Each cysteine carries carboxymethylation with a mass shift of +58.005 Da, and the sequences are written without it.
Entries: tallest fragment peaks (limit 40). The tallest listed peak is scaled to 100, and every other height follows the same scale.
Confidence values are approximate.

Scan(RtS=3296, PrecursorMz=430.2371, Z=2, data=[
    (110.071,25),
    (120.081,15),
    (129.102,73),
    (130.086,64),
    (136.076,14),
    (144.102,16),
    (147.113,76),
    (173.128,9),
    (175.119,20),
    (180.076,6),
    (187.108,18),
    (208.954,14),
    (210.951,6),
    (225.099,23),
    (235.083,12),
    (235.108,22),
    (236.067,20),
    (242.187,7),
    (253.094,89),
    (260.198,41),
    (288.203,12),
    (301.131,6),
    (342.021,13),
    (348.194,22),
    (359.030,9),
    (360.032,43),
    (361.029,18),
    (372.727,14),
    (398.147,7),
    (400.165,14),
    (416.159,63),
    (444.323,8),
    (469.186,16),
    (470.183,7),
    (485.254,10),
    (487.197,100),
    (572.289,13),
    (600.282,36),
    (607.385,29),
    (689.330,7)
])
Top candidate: DHYAIIK - 0.99
Mods: none; Calculated monoisotopic mass: 858.4600 Da; Precursor error: -0.4 ppm; Bond coverage: 6 of 6; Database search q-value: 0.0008; Source protein: Large ribosomal subunit protein uL23 (RPL23A, P62750); Position in protein: 72-78; Protein's organism: Homo sapiens; Precursor neutral mass: 858.460 Da; Cleavage: one end was not made by the enzyme
Ion assignments: 110.071 [H immonium], 129.102 [y1-H2O], 130.086 [y1-NH3], 136.076 [Y immonium], 147.113 [y1], 225.099 [a2], 235.083 [b2-H2O], 235.108 [int(YA)], 242.187 [y2-H2O], 253.094 [b2], 260.198 [y2], 301.131 [int(HY)], 348.194 [int(YAI)], 372.727 [y6²⁺], 398.147 [b3-H2O], 416.159 [b3], 444.323 [y4], 469.186 [b4-H2O], 485.254 [int(HYAI)], 487.197 [b4], 572.289 [a5], 600.282 [b5], 607.385 [y5]

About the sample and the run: Sample source (organism): Homo sapiens. Sample conditions: material: immortalized podocytes, streptavidin pulldown; treatment: BioID bait Cdc42; genotype: wild type. For digestion, trypsin was used. The instrument in this experiment was Orbitrap Fusion.